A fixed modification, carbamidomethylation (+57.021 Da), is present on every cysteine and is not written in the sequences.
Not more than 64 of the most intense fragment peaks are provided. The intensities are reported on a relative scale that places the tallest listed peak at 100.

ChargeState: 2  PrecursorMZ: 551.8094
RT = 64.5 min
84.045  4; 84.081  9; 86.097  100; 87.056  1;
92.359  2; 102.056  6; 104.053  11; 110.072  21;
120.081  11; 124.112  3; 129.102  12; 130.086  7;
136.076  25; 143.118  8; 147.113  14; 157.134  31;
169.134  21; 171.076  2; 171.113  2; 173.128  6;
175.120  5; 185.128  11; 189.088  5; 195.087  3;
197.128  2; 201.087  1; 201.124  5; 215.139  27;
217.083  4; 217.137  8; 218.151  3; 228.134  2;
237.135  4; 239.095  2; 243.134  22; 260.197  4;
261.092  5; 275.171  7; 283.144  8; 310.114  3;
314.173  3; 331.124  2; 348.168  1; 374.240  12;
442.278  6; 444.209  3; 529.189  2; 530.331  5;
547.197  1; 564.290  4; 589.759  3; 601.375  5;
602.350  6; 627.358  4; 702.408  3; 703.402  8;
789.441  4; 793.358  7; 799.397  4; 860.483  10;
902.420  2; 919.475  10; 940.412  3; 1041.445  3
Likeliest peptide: LEASTAGVNLK, confident
Formula: C47H83N13O17
Mass error: +1.1 ppm
Matched intensity: 47%
Backbone bonds with an ion: 7 of 10
Protein: CBM20 domain-containing protein (GLYMA_10G298000, A0A0R0I7Q2)
Residues: 784-794
Neutral mass: 1101.604 Da
Residues the ladder does not order: L1-E2, T5-A6, G7-V8
Peak identities:
84.045  4 (E-H2O immonium); 84.081  9 (K-NH3 immonium); 86.097  100 (L/I immonium); 87.056  1 (N immonium);
92.359  2 (?); 102.056  6 (E immonium); 104.053  11 (?); 110.072  21 (?);
120.081  11 (?); 124.112  3 (?); 129.102  12 (y1-H2O); 130.086  7 (y1-NH3);
136.076  25 (?); 143.118  8 (?); 147.113  14 (y1); 157.134  31 (?);
169.134  21 (?); 171.076  2 (int(ST-H2O)); 171.113  2 (?); 173.128  6 (?);
175.120  5 (?); 185.128  11 (?); 189.088  5 (int(ST)); 195.087  3 (?);
197.128  2 (?); 201.087  1 (int(EA)); 201.124  5 (?); 215.139  27 (a2);
217.083  4 (?); 217.137  8 (?); 218.151  3 (?); 228.134  2 (int(NL));
237.135  4 (?); 239.095  2 (?); 243.134  22 (b2); 260.197  4 (y2);
261.092  5 (?); 275.171  7 (?); 283.144  8 (?); 310.114  3 (?);
314.173  3 (b3); 331.124  2 (?); 348.168  1 (?); 374.240  12 (y3);
442.278  6 (?); 444.209  3 (?); 529.189  2 (?); 530.331  5 (y5);
547.197  1 (?); 564.290  4 (?); 589.759  3 (?); 601.375  5 (?);
602.350  6 (?); 627.358  4 (?); 702.408  3 (y7); 703.402  8 (?);
789.441  4 (y8); 793.358  7 (?); 799.397  4 (?); 860.483  10 (y9);
902.420  2 (?); 919.475  10 (?); 940.412  3 (?); 1041.445  3 (?)

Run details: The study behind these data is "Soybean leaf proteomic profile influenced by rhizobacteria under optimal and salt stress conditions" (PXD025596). The sample originates from Glycine max. Experimental condition: material: leaf; setting: growth chamber, vermiculite; time: 28 days after planting. Proteins were proteolysed with trypsin. MS instrument: Q Exactive HF.